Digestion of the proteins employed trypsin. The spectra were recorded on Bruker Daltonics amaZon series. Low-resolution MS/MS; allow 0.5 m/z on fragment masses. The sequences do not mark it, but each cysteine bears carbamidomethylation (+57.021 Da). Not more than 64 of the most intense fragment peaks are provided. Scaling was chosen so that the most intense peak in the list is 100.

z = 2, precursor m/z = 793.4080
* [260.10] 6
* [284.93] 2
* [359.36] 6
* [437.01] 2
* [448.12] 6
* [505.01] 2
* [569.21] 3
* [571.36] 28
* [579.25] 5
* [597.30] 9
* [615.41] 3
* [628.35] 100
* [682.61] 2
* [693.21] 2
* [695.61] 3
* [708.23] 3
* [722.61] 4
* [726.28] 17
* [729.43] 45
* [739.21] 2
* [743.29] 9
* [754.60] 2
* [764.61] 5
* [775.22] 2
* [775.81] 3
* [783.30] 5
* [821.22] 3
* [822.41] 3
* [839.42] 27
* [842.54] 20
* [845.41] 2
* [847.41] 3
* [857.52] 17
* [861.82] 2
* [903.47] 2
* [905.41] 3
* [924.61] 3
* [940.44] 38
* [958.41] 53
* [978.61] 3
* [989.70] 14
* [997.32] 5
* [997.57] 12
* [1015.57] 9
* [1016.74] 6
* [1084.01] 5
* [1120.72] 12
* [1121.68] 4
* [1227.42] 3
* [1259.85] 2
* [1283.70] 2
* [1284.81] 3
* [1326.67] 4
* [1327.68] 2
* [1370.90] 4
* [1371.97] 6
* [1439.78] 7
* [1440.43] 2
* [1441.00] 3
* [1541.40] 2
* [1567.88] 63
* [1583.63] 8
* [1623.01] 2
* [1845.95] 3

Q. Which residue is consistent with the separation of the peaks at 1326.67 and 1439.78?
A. They sit 113.11 apart, and that matches leucine or isoleucine (L/I) (residue mass 113.08).

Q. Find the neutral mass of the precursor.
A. 1584.801 Da, obtained as 2 × (m/z − 1.00728).

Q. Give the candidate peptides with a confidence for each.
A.
1. NTSYMFITGPDVIK (prob. 0.98)

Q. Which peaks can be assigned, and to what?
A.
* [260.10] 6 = y2
* [284.93] 2 = ?
* [359.36] 6 = y3
* [437.01] 2 = ?
* [448.12] 6 = b4-H2O
* [505.01] 2 = ?
* [569.21] 3 = a5
* [571.36] 28 = y5
* [579.25] 5 = b5-H2O
* [597.30] 9 = b5
* [615.41] 3 = ?
* [628.35] 100 = y6
* [682.61] 2 = ?
* [693.21] 2 = ?
* [695.61] 3 = ?
* [708.23] 3 = ?
* [722.61] 4 = ?
* [726.28] 17 = b6-H2O
* [729.43] 45 = y7
* [739.21] 2 = ?
* [743.29] 9 = ?
* [754.60] 2 = ?
* [764.61] 5 = ?
* [775.22] 2 = ?
* [775.81] 3 = ?
* [783.30] 5 = ?
* [821.22] 3 = ?
* [822.41] 3 = ?
* [839.42] 27 = b7-H2O
* [842.54] 20 = y8
* [845.41] 2 = ?
* [847.41] 3 = ?
* [857.52] 17 = b7
* [861.82] 2 = ?
* [903.47] 2 = ?
* [905.41] 3 = ?
* [924.61] 3 = ?
* [940.44] 38 = b8-H2O
* [958.41] 53 = b8
* [978.61] 3 = ?
* [989.70] 14 = y9
* [997.32] 5 = ?
* [997.57] 12 = b9-H2O
* [1015.57] 9 = b9
* [1016.74] 6 = b9 isotope
* [1084.01] 5 = ?
* [1120.72] 12 = y10
* [1121.68] 4 = y10 isotope
* [1227.42] 3 = b11
* [1259.85] 2 = ?
* [1283.70] 2 = y11
* [1284.81] 3 = ?
* [1326.67] 4 = b12
* [1327.68] 2 = b12 isotope
* [1370.90] 4 = y12
* [1371.97] 6 = ?
* [1439.78] 7 = b13
* [1440.43] 2 = ?
* [1441.00] 3 = ?
* [1541.40] 2 = ?
* [1567.88] 63 = ?
* [1583.63] 8 = ?
* [1623.01] 2 = ?
* [1845.95] 3 = ?

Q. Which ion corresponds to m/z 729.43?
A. For m/z 729.43, the assignment is y7: the last 7 residues (TGPDVIK), charge 1+.

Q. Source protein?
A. Propionyl-CoA carboxylase beta chain (pccB, A0A975BR10), residues 190 to 203.

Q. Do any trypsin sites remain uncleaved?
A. Missed cleavages: none.

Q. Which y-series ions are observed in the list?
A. y2, y3, y5, y6, y7, y8, y9, y10, y11 and y12.